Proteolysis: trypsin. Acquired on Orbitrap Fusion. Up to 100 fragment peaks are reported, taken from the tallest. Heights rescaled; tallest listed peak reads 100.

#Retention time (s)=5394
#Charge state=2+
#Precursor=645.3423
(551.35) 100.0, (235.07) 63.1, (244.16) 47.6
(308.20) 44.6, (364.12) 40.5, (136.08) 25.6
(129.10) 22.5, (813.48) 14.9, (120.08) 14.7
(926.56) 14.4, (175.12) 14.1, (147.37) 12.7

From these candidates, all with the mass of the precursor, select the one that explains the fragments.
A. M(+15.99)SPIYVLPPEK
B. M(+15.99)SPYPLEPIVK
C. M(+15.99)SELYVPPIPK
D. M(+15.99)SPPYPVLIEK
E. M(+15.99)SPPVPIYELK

M(+15.99)SELYVPPIPK, labeled C.

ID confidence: 99%
Marked peaks: 551.35 (y(5)), 235.07 (b(2)), 244.16 (y(2)), 308.20 (internal-PPI), 364.12 (b(3)), 136.08 (Imm-Y), 129.10 (y(1)-H2O), 813.48 (y(7)), 926.56 (y(8))